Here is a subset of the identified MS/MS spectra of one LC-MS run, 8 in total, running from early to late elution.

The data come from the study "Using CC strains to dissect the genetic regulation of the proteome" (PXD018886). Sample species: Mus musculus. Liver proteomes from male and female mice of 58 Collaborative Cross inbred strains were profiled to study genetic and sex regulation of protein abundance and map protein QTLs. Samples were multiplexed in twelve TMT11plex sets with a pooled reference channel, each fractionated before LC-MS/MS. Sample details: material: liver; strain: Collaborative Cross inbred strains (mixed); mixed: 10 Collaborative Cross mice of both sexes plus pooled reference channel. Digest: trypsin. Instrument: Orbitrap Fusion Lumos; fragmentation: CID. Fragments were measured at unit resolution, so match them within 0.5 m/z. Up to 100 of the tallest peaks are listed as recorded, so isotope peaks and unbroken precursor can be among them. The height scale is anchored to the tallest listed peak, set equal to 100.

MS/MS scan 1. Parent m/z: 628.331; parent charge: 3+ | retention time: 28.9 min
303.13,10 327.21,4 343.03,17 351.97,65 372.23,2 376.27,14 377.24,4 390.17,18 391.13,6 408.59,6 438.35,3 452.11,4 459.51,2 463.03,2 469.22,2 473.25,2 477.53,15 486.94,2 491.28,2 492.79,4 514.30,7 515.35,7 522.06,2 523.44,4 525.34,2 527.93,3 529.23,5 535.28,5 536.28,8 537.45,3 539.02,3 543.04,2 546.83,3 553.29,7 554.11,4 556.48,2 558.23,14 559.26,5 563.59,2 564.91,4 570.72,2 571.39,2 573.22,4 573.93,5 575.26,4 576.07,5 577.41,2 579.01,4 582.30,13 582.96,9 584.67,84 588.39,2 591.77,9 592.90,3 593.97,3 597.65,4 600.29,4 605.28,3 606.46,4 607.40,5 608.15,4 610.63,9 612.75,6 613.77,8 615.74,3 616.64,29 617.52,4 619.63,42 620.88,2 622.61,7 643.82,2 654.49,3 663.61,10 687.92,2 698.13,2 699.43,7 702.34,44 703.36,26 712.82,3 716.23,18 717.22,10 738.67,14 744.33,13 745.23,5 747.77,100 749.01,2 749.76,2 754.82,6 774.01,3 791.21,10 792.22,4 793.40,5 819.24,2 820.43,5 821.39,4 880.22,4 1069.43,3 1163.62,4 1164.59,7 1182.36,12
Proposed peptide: (ac)-MESPAASPPASLPQTK(tmt) - 0.99
Protein: Dual specificity mitogen-activated protein kinase kinase 3 (Map2k3, O09110)
Peak labels:
y1 +K(tmt)	376.27
y2 +T	477.53
y4 +PQ	702.34
y4²⁺	351.97
y9²⁺	584.67
y11²⁺ +AS	663.61
y13²⁺ +PA	747.77
y14²⁺ +S	791.21
b2 +(ac)-ME	303.13
b3 +S	390.17
b5 +PA	558.23
b7 +AS	716.23
b12²⁺	591.77
y3-NH3	588.39
y13-H2O²⁺	738.67
b4-H2O	469.22
b12-H2O²⁺	582.30
y1+i	377.24
b3+i	391.13
b5+i	559.26
y4+i	703.36
b7+i	717.22

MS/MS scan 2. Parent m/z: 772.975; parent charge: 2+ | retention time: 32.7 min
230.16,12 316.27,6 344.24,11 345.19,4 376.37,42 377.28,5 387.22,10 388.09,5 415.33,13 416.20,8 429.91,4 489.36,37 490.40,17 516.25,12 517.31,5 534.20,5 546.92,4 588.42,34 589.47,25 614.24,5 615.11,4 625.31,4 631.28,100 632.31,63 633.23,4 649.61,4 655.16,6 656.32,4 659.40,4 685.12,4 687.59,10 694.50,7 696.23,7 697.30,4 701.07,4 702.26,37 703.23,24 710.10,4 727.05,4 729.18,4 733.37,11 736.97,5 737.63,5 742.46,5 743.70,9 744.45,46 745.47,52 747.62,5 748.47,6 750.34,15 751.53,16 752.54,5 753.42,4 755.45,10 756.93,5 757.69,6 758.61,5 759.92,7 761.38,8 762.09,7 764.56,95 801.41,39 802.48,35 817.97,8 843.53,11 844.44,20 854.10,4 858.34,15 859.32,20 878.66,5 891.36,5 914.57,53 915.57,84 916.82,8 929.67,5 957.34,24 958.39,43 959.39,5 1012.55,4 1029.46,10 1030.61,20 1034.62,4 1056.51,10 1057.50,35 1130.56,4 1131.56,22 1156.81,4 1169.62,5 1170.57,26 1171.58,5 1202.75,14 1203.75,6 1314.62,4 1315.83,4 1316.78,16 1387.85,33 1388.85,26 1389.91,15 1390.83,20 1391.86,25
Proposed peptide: (tmt)-NATDAVGVVLK(tmt) - 0.99
Protein: Small ribosomal subunit protein mS29 (Dap3, Q9ER88)
Peak labels:
y1 +K(tmt)	376.37
y2 +L	489.36
y3 +V	588.42
y4 +V	687.59
y5 +G	744.45
y6 +V	843.53
y7 +A	914.57
y8 +D	1029.46
y9 +T	1130.56
b1 +(tmt)-N	344.24
b2 +A	415.33
b3 +T	516.25
b4 +D	631.28
b5 +A	702.26
b6 +V	801.41
b7 +G	858.34
b8 +V	957.34
b9 +V	1056.51
b10 +L	1169.62
y8-NH3	1012.55
b4-NH3	614.24
a1	316.27
a2	387.22
y1+i	377.28
y2+i	490.40
b3+i	517.31

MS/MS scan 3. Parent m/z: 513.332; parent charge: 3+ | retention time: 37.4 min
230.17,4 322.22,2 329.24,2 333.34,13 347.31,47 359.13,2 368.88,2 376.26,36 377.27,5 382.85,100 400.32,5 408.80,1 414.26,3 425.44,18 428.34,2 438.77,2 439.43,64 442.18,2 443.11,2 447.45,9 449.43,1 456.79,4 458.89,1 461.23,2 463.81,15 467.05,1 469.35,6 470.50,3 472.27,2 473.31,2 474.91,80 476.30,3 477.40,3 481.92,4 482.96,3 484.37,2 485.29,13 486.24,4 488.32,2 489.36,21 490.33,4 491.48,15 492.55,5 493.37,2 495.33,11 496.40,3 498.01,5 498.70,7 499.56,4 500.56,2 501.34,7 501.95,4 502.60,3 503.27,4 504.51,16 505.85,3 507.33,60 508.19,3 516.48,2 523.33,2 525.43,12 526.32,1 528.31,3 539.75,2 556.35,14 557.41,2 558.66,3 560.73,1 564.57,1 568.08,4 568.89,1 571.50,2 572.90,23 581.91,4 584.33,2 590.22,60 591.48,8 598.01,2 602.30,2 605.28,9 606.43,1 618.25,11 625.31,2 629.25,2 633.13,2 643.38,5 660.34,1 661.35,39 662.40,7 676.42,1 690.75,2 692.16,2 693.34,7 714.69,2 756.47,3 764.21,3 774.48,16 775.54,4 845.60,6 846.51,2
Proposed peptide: (tmt)-VNIHAIATLK(tmt) - 0.99
Protein: Leucine-rich repeat-containing protein 40 (Lrrc40, Q9CRC8)
Peak labels:
y1 +K(tmt)	376.26
y2 +L	489.36
y3 +T	590.22
y4 +A	661.35
y5 +I	774.48
y6 +A	845.60
y9²⁺ +NIH	605.28
b3 +(tmt)-VNI	556.35
b4 +H	693.34
b4²⁺	347.31
b5²⁺ +A	382.85
b6²⁺ +I	439.43
b7²⁺ +A	474.91
b8²⁺ +T	525.43
b9²⁺ +L	581.91
y4-H2O	643.38
b9-H2O²⁺	572.90
a3	528.31
precursor-H2O³⁺	507.33
y1+i	377.27
y2+i	490.33
b3+i	557.41
y4+i	662.40
y5+i	775.54
y6+i	846.51

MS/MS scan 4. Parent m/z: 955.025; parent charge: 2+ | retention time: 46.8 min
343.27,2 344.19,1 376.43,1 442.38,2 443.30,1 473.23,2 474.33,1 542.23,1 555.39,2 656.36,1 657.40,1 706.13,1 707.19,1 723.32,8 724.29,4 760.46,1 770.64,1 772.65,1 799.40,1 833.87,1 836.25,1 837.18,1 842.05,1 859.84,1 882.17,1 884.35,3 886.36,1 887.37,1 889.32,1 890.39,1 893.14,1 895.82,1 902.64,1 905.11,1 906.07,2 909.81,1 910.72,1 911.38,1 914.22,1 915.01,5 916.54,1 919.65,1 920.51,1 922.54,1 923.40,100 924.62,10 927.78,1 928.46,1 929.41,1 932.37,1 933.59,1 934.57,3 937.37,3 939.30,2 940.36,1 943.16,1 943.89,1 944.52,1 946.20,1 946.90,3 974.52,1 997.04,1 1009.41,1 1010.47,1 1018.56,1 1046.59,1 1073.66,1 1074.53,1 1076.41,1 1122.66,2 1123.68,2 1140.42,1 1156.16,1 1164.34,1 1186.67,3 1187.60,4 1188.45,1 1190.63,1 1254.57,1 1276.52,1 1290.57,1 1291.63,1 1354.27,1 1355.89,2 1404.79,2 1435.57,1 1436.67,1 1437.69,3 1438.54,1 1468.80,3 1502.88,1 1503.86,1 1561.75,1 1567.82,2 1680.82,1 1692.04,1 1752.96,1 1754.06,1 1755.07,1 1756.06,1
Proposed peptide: (tmt)-LVITNGM(ox)VIPNYSSR - 0.90
Protein: Urocanate hydratase (Uroc1, Q8VC12)
Peak labels:
y6	723.32
b3 +(tmt)-LVI	555.39
b9	1186.67
y6+i	724.29

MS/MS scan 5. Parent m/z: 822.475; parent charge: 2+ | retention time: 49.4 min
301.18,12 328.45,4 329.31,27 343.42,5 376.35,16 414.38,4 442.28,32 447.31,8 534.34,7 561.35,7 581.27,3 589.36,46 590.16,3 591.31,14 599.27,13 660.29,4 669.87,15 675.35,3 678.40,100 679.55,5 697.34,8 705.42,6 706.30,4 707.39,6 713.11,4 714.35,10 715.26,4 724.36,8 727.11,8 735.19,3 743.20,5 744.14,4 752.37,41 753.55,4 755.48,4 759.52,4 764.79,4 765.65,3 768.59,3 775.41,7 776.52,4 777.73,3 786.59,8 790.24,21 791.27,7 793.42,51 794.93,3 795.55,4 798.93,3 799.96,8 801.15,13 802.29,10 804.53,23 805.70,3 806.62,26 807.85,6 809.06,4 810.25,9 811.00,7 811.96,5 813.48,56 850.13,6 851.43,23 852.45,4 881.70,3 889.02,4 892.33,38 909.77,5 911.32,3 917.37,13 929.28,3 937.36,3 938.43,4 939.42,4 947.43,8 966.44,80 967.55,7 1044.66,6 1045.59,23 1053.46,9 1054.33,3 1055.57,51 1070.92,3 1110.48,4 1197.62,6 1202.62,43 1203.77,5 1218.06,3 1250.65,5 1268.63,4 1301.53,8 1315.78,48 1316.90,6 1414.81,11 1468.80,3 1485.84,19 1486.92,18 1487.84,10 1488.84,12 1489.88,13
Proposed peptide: (tmt)-VLFYVDSGSAK(tmt) - 0.99
Protein: Complement component C7 (C7, D3YXF5)
Peak labels:
y1 +K(tmt)	376.35
y2 +A	447.31
y3 +S	534.34
y4 +G	591.31
y5 +S	678.40
y6 +D	793.42
y7 +V	892.33
y8 +Y	1055.57
y9 +F	1202.62
y10 +L	1315.78
b1 +(tmt)-V	329.31
b2 +L	442.28
b3 +F	589.36
b4 +Y	752.37
b5 +V	851.43
b6 +D	966.44
b7 +S	1053.46
b8 +G	1110.48
b9 +S	1197.62
b10 +A	1268.63
y5-H2O	660.29
y6-H2O	775.41
b10-H2O	1250.65
a1	301.18
a2	414.38
a3	561.35
a4	724.36
precursor-H2O²⁺	813.48
y5+i	679.55
b4+i	753.55
b5+i	852.45
b6+i	967.55
b7+i	1054.33
y9+i	1203.77
y10+i	1316.90

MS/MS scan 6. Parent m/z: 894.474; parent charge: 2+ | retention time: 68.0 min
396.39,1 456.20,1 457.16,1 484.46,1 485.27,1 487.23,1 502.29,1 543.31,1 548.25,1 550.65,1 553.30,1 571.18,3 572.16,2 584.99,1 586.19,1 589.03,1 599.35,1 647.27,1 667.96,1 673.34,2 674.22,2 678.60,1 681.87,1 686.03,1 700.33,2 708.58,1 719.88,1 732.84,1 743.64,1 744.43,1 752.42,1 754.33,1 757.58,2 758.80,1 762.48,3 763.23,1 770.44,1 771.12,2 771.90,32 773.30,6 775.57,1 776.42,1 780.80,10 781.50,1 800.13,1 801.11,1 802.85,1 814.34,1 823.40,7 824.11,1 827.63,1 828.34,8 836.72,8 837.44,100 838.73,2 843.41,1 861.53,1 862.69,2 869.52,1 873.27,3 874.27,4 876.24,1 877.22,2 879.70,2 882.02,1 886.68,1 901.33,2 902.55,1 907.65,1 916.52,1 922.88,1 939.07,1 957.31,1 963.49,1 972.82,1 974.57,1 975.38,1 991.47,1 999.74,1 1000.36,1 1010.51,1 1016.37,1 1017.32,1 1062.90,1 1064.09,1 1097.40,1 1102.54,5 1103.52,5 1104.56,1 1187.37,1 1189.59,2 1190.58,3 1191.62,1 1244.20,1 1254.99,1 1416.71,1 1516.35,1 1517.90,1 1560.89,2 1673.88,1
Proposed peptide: (tmt)-SIGWVTTQSPESGIP - 0.90
Peak labels:
b6	873.27
b8 +TQ	1102.54

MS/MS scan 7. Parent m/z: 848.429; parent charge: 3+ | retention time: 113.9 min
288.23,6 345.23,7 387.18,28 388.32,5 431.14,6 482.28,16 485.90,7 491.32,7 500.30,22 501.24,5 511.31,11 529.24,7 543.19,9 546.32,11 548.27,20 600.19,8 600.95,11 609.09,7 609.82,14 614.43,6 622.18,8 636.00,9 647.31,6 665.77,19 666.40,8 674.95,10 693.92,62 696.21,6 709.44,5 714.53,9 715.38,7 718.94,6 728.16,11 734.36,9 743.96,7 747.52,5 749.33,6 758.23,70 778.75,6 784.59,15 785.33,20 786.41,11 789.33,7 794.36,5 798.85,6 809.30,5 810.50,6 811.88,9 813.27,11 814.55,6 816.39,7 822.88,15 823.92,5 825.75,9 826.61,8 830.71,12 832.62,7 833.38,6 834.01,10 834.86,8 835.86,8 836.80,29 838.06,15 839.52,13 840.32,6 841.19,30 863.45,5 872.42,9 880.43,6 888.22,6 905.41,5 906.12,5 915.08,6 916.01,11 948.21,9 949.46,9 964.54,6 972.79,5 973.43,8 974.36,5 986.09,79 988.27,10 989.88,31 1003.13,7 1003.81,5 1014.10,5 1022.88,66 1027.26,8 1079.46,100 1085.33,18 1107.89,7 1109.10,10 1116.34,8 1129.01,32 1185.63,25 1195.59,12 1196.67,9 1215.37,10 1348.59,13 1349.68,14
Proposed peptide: (tmt)-GESLADSVQTMSC(cam)YADVIVLR - 0.90
Protein: Multifunctional protein CAD (Cad, B2RQC6)
Peak labels:
y2 +LR	288.23
y3 +V	387.18
y4 +I	500.30
y7 +ADV	785.33
y10 +SC(cam)Y	1195.59
b8	988.27
b9 +Q	1116.34
b11 +TM	1348.59
b11²⁺	674.95
b17²⁺	1022.88
b18²⁺ +I	1079.46
y4-H2O	482.28
b11-H2O²⁺	665.77
y6 or y12²⁺	714.53
y20²⁺ or b19²⁺	1129.01
y4+i	501.24
y7+i	786.41
y10+i	1196.67

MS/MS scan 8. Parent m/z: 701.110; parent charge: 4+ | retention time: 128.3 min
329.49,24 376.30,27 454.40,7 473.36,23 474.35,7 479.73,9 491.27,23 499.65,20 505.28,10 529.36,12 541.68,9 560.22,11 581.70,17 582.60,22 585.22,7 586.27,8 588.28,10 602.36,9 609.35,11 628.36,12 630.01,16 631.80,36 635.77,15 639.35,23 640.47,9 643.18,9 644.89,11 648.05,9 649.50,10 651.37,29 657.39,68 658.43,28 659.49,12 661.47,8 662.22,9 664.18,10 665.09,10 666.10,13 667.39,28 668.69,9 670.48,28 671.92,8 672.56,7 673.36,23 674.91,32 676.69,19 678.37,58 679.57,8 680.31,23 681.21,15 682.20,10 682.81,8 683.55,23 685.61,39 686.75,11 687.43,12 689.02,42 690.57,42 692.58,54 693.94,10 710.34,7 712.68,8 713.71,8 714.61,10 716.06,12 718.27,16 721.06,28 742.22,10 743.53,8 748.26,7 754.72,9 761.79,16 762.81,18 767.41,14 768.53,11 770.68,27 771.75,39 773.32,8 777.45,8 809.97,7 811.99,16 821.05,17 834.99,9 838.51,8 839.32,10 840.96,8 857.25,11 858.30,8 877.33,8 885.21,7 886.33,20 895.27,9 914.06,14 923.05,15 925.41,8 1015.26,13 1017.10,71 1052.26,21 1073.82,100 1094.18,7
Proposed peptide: (tmt)-FFGEFTGFVDMC(cam)VQHIPSPK(tmt) - 0.99
Protein: 116 kDa U5 small nuclear ribonucleoprotein component (Eftud2, O08810)
Peak labels:
y1 +K(tmt)	376.30
y2 +P	473.36
y3 +S	560.22
y4 +P	657.39
y6²⁺ +HI	454.40
b4	710.34
b10²⁺	689.02
y13-H2O²⁺	885.21
y5 or y11²⁺	770.68
y2+i	474.35
y4+i	658.43